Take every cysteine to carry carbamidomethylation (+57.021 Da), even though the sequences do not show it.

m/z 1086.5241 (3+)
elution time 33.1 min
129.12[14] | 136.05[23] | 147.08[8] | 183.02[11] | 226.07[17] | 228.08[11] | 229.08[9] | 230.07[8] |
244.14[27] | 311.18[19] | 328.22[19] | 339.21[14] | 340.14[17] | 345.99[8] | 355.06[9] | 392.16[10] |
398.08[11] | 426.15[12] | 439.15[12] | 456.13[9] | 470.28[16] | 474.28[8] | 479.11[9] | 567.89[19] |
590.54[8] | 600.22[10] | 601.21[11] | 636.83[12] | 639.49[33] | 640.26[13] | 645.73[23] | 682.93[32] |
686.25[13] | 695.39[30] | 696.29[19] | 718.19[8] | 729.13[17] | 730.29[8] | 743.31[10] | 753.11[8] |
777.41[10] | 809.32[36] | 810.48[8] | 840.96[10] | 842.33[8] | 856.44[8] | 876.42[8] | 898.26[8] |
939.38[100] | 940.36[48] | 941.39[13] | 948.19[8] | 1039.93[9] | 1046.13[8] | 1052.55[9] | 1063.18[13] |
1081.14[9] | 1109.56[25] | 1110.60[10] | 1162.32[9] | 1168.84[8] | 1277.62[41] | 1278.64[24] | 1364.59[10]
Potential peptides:
* TKDEEDDDDVQVIDYLSPAGLPIEVEQPK - 99%
Elemental formula: C141H221N33O55
Calculated monoisotopic mass: 3256.5511 Da
Precursor error: -0.2 ppm
Intensity explained: 61%
Bond coverage: 17 of 28
Precursor neutral mass: 3256.550 Da
Order taken from the database: T1-D6, I13-D14, Y15-L16, P18-A19, V25-Q27
Labelled peaks:
129.12[14] "n/a" | 136.05[23] "imm. Y" | 147.08[8] "y1" | 183.02[11] "n/a" | 226.07[17] "y2-H2O" | 228.08[11] "n/a" | 229.08[9] "n/a" | 230.07[8] "n/a" |
244.14[27] "y2" | 311.18[19] "n/a" | 328.22[19] "n/a" | 339.21[14] "n/a" | 340.14[17] "n/a" | 345.99[8] "n/a" | 355.06[9] "y3-NH3" | 392.16[10] "n/a" |
398.08[11] "n/a" | 426.15[12] "n/a" | 439.15[12] "n/a" | 456.13[9] "b4-H2O" | 470.28[16] "y8++" | 474.28[8] "n/a" | 479.11[9] "n/a" | 567.89[19] "n/a" |
590.54[8] "n/a" | 600.22[10] "y5" | 601.21[11] "n/a" | 636.83[12] "n/a" | 639.49[33] "y12++" | 640.26[13] "n/a" | 645.73[23] "b11++" | 682.93[32] "y13++" |
686.25[13] "n/a" | 695.39[30] "b12++" | 696.29[19] "n/a" | 718.19[8] "b6" | 729.13[17] "y6" | 730.29[8] "y6 isotope" | 743.31[10] "n/a" | 753.11[8] "n/a" |
777.41[10] "n/a" | 809.32[36] "b14++" | 810.48[8] "n/a" | 840.96[10] "n/a" | 842.33[8] "y7" | 856.44[8] "n/a" | 876.42[8] "n/a" | 898.26[8] "n/a" |
939.38[100] "y8" | 940.36[48] "y8 isotope" | 941.39[13] "n/a" | 948.19[8] "b8" | 1039.93[9] "n/a" | 1046.13[8] "b9-NH3" | 1052.55[9] "y9" | 1063.18[13] "b9" |
1081.14[9] "n/a" | 1109.56[25] "y10" | 1110.60[10] "y10 isotope" | 1162.32[9] "b10" | 1168.84[8] "n/a" | 1277.62[41] "y12" | 1278.64[24] "y12 isotope" | 1364.59[10] "y13"

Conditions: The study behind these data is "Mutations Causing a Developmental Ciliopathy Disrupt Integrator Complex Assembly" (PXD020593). The study's record names Drosophila melanogaster and Homo sapiens. Proteolysis: trypsin. Spectrometer: Orbitrap Fusion. Fragment tolerance: 0.5 m/z.